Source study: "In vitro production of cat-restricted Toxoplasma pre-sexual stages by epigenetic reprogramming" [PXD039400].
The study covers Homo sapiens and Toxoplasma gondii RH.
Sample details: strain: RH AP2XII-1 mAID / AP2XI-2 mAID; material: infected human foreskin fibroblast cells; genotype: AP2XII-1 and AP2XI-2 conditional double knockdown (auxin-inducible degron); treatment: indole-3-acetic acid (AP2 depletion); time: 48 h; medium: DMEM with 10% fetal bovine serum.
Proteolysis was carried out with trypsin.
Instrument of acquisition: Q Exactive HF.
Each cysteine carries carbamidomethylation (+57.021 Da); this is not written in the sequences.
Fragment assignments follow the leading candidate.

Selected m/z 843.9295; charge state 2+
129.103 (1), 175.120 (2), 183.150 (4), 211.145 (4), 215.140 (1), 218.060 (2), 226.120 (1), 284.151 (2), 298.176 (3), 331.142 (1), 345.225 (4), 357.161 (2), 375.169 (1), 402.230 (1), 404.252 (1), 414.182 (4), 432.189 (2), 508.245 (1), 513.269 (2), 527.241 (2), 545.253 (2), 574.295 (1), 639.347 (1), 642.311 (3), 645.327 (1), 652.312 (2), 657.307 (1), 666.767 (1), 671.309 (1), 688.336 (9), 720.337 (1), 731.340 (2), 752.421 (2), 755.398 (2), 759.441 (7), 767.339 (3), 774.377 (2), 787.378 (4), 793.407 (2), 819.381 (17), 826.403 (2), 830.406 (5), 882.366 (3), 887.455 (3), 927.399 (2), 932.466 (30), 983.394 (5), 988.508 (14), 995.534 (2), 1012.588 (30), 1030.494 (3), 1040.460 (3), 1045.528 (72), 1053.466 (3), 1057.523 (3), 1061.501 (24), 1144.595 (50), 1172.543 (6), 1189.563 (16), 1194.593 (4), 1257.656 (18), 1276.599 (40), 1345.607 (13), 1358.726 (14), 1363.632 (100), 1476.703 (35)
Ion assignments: 175.120: y_1+ +R; 345.225: y_3+ +LG; 574.295: y_5+ +ND; 688.336: y_6+ +N; 819.381: y_7+ +M; 932.466: y_8+ +L; 1061.501: y_9+ +E; 1189.563: y_10+ +Q; 1276.599: y_11+ +S; 1363.632: y_12+ +S; 1476.703: y_13+ +I; 787.378: y_14++ +P; 211.145: b_2+ +LP; 755.398: b_7+; 671.309: y_6-NH3+; 1172.543: y_10-NH3+; 1345.607: y_12-H2O+; 183.150: a_2+; 298.176: internal-PIS; 513.269: internal-PISSQ; 642.311: internal-PISSQE
Best match: LPISSQELMNNDLGR
How sure: 99%
Other possibilities: nothing close
Formula: C70H119N21O25S | Calculated mass: 1685.8407 Da | Share of listed intensity explained: 53% | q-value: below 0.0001 | Protein: Putative IWS1 transcription factor (BN1205_068470, A0A125YLX8) | Taxon: Toxoplasma gondii | Residues the ladder does not order: N11-D12, L13-G14